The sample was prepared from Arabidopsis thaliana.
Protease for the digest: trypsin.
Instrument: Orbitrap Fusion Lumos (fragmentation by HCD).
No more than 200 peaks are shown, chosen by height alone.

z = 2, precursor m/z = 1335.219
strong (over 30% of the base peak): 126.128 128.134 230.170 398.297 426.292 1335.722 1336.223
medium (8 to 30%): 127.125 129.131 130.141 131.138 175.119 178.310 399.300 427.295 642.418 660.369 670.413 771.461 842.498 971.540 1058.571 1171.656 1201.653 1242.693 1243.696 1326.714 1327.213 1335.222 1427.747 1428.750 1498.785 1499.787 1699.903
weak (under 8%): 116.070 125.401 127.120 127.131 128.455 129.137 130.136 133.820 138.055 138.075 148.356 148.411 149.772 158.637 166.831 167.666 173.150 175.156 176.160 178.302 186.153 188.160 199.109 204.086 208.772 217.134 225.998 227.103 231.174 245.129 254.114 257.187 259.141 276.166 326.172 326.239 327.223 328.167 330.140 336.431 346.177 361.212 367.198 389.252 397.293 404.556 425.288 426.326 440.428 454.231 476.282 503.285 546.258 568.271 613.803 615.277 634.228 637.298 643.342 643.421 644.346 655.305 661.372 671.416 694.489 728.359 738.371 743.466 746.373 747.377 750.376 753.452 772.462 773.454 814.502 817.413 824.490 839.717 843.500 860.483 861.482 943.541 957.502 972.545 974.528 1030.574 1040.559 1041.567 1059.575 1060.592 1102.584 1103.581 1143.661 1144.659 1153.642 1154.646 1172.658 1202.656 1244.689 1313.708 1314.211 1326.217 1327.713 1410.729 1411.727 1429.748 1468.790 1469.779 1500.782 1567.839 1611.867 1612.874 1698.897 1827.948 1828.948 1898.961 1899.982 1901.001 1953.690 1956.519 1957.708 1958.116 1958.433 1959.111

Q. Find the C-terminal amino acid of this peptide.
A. Residue: arginine (R).

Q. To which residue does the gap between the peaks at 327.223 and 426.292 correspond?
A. Peak-to-peak difference 99.069; matches valine (V), residue mass 99.068.

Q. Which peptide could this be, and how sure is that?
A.
1) [TMT6plex]-PVPFTAESLAPEVQNSIPSSLTR (0.99)

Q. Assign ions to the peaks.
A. tag reporter at 126.13 | tag reporter at 127.12 | tag reporter at 127.13 | tag reporter at 127.13 | tag reporter at 128.13 | tag reporter at 129.13 | tag reporter at 129.14 | tag reporter at 130.14 | tag reporter at 130.14 | tag reporter at 131.14 | y1 at 175.12 | int PE-CO at 199.11 | int PF-CO at 217.13 | int PE at 227.10 | intact tag at 230.17 | intact tag+i at 231.17 | int PF at 245.13 | y2-NH3 at 259.14 | y2 at 276.17 | int PEV at 326.17 | b1 at 327.22 | int PFT-H2O at 328.17 | int QNS at 330.14 | int PFT at 346.18 | y3 at 389.25 | a2 at 398.30 | a2+i at 399.30 | b2 at 426.29 | b2+i at 427.30 | int PEVQ at 454.23 | y4 at 476.28 | int PFTAE at 546.26 | int PEVQN at 568.27 | a4 at 642.42 | y6-NH3 at 643.34 | a4+i at 643.42 | y6-NH3+i at 644.35 | int PEVQNS at 655.31 | y6 at 660.37 | y6+i at 661.37 | b4 at 670.41 | b4+i at 671.42 | a5 at 743.47 | b5-H2O at 753.45 | b5 at 771.46 | b5+i at 772.46 | y7 at 773.45 | a6 at 814.50 | b6-H2O at 824.49 | b6 at 842.50 | b6+i at 843.50 | y8 at 860.48 | y8+i at 861.48 | a7 at 943.54 | y9-NH3 at 957.50 | b7 at 971.54 | b7+i at 972.55 | y9 at 974.53 | a8 at 1030.57 | b8-H2O at 1040.56 | b8-H2O+i at 1041.57 | b8 at 1058.57 | b8+i at 1059.58 | y10 at 1102.58 | y10+i at 1103.58 | a9 at 1143.66 | a9+i at 1144.66 | b9-H2O at 1153.64 | b9-H2O+i at 1154.65 | b9 at 1171.66 | b9+i at 1172.66 | y11 at 1201.65 | y11+i at 1202.66 | b10 at 1242.69 | b10+i at 1243.70 | b10+2i at 1244.69 | prec-H2O(2+) at 1326.22 | prec-NH3(2+) at 1326.71 | prec-NH3(2+)+i at 1327.21 | prec-NH3(2+)+2i at 1327.71 | prec(2+) at 1335.22 | y13-NH3 at 1410.73 | y13-NH3+i at 1411.73 | y13 at 1427.75 | y13+i at 1428.75 | y13+2i at 1429.75 | b12 at 1468.79 | y14 at 1498.79 | y14+i at 1499.79 | y14+2i at 1500.78 | y15 at 1611.87 | y15+i at 1612.87 | y16 at 1698.90 | y16+i at 1699.90 | y17 at 1827.95

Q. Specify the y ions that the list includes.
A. y1, y2, y3, y4, y6, y7, y8, y9, y10, y11, y13, y14, y15, y16 and y17.

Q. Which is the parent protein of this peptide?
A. Glycine dehydrogenase (decarboxylating) 1, mitochondrial (GLDP1, Q94B78), residues 513 to 535; the same sequence is also encoded elsewhere (other genes: 2).

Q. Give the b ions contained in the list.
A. b1, b2, b4, b5, b6, b7, b8, b9, b10 and b12.